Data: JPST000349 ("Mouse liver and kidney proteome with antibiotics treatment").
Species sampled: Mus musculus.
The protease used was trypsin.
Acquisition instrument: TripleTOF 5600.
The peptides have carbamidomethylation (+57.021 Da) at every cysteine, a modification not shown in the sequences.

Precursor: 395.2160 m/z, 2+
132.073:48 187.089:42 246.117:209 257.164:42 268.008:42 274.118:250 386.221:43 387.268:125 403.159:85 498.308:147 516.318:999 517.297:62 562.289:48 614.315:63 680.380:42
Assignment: AAMEVLR - 0.60
Interpreted peaks: y3 at 387.268, y4 at 516.318, b3 at 274.118, b4 at 403.159, y4-H2O at 498.308